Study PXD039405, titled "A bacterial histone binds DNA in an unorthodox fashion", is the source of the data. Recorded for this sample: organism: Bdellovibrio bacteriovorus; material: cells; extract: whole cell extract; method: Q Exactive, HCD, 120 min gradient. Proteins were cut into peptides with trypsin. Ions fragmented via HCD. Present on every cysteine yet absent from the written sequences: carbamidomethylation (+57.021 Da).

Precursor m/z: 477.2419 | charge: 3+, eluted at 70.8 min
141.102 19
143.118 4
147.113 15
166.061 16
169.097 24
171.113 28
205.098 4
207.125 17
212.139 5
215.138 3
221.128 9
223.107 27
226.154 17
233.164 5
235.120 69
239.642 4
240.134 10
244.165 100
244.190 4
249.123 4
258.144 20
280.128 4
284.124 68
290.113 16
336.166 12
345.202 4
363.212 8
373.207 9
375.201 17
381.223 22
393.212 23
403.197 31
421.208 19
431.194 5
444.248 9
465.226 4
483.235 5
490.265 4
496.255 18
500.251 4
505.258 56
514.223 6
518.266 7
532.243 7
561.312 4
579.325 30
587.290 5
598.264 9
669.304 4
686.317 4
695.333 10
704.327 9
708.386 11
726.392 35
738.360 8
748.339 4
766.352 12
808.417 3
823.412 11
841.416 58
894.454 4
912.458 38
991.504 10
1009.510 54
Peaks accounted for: {"y1": 147.11, "y2": 244.17, "y3": 381.22, "y4(2+)": 239.64, "y5": 579.33, "y6": 726.39, "y7": 841.42, "y8": 912.46, "y9": 1009.51, "y9(2+)": 505.26, "b2": 171.11, "b3": 258.14, "b4": 421.21, "b5": 518.27, "b7": 704.33, "y2-18": 226.15, "y3-18": 363.21, "y5-18": 561.31, "y6-18": 708.39, "y7-18": 823.41, "y8-18": 894.45, "y9-18": 991.50, "y9-18(2+)": 496.26, "b3-18": 240.13, "b4-18": 403.20, "b5-18": 500.25, "b7-18": 686.32, "a2": 143.12, "a4": 393.21, "a5": 490.27, "int PA-28": 141.10, "int PA": 169.10, "int PH-28": 207.13, "int FT-28": 221.13, "int PH": 235.12, "int FT": 249.12, "int PAD": 284.12, "int TPH": 336.17, "int PADF": 431.19, "int FTPH": 483.24, "int PADFT": 532.24}
Best hit: IGSYPADFTPHPK
Posterior probability: 99%
Chemical formula: C67H96N16O19; Monoisotopic mass: 1428.7038 Da; Mass error: +0.1 ppm; Cleavages seen: 11 of 12; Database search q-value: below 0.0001; Protein's organism: Bdellovibrio bacteriovorus; Measured neutral mass: 1428.704 Da; Order taken from the database: I1-G2